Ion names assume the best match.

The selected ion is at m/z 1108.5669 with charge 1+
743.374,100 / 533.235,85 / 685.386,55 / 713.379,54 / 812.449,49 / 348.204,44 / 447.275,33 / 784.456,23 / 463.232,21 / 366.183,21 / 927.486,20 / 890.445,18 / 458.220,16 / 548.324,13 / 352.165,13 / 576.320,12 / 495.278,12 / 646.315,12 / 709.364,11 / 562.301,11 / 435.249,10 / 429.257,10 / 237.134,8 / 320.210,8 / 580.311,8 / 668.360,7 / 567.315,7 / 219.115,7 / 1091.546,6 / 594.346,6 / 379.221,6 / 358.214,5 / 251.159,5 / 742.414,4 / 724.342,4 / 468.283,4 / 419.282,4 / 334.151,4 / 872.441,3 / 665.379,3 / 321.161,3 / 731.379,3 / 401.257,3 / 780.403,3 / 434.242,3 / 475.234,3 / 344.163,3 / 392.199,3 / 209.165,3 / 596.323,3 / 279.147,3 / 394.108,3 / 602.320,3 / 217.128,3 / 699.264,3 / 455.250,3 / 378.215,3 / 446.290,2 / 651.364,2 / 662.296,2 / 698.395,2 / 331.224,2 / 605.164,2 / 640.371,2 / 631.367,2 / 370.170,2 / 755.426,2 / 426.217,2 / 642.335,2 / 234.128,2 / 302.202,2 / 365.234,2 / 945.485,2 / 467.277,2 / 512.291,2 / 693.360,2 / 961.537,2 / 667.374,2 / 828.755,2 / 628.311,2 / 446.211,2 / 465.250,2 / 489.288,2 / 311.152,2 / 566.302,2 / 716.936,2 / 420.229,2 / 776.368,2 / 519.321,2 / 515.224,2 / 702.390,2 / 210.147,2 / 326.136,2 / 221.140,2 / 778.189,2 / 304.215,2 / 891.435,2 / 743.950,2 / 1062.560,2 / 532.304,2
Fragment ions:
ion	m/z
y4	533.235
y5	646.315
y6	743.374
y7	890.445
b2	219.115
b3	366.183
b4	463.232
b5	576.320
b6	713.379
b7	812.449
y4-H2O	515.224
y5-H2O	628.311
y7-H2O	872.441
a5	548.324
a6	685.386
a7	784.456
HV internal	237.134
PLH internal	348.204
HVD internal	352.165
FPL internal	358.214
AFPL internal	429.257
PLHV internal	447.275
LHVD internal	465.250
FPLH internal	495.278
PLHVD internal	562.301
y7 isotope	891.435
Hits:
#1 FAFPLHVDY (confidence 99%)
Precursor error: +18.7 ppm; Explained intensity: 71%; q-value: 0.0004; Protein: Arf-GAP with SH3 domain, ANK repeat and PH domain-containing protein 3 (ASAP3, Q8TDY4); Measured neutral mass: 1107.560 Da; Residues the ladder does not order: F1-A2, D8-Y9

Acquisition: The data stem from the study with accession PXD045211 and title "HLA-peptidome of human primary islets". Taxon: Homo sapiens. Sample conditions: material: pancreatic islets; clinical group: non-diabetic donor; treatment: none (untreated); extract: HLA class I-bound peptides (W6/32 immunoprecipitation). No protease was added before measurement. Instrument for these spectra: timsTOF SCP.